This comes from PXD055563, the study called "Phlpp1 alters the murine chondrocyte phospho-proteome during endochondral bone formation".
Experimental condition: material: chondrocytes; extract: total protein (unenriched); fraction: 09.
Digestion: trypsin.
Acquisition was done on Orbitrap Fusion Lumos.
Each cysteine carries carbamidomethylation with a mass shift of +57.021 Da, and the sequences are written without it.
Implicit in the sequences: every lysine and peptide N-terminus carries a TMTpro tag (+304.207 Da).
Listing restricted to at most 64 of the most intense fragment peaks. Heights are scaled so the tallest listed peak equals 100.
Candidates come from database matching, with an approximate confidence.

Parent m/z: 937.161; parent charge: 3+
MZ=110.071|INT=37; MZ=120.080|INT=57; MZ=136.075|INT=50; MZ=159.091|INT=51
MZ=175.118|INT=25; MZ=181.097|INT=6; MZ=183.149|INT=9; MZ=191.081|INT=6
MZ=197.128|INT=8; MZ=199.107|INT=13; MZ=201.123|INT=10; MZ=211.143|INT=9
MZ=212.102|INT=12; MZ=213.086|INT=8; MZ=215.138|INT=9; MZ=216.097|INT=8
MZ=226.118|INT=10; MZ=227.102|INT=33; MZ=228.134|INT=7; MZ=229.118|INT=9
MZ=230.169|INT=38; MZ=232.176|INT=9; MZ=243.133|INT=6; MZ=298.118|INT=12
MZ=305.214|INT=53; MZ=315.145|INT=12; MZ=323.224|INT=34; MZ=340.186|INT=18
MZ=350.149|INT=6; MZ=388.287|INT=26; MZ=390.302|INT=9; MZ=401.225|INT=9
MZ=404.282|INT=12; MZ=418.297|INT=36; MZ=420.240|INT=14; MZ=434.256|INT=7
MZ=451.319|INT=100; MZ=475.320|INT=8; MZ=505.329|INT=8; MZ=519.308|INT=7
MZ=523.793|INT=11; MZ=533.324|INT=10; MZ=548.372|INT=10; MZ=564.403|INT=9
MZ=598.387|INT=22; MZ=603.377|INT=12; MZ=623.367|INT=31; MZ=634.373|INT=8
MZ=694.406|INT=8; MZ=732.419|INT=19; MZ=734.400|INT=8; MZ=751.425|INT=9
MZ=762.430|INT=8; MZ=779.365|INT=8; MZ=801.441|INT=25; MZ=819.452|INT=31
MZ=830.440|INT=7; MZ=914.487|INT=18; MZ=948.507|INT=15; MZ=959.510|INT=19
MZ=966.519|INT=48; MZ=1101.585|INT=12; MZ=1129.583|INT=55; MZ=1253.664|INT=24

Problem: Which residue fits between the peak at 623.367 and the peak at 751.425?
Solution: Measured gap 128.058 versus residue mass 128.059: a match to glutamine (Q).

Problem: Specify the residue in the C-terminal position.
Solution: That is lysine (K).

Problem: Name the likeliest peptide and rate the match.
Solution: LGQESFYWQLPEIYQGDK
Confidence: 0.99

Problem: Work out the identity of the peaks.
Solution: y1 = 451.319; y3 = 623.367; y4 = 751.425; y5 = 914.487; y8 = 1253.664; b1 = 418.297; b2 = 475.320; b3 = 603.377; b4 = 732.419; b5 = 819.452; b6 = 966.519; b7 = 1129.583; y4-NH3 = 734.400; b5-H2O = 801.441; b6-H2O = 948.507; a1 = 390.302; a7 = 1101.585; int(LP-CO) = 183.149; int(PE-CO) = 199.107; int(LP) = 211.143; int(EI-CO) = 215.138; int(PE) = 227.102; int(EI) = 243.133; int(WQ) = 315.145; int(LPE) = 340.186; int(YW) = 350.149; imm. F = 120.080; imm. Y = 136.075; imm. W = 159.091; cleaved tag = 305.214

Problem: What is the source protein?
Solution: Basement membrane-specific heparan sulfate proteoglycan core protein (Hspg2, Q05793), residues 1390 to 1407.

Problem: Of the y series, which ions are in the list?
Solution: y1, y3, y4, y5 and y8.

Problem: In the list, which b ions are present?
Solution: b1, b2, b3, b4, b5, b6 and b7.

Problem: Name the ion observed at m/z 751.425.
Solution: m/z 751.425 is identified as y4, representing the last 4 residues (QGDK), charge 1+.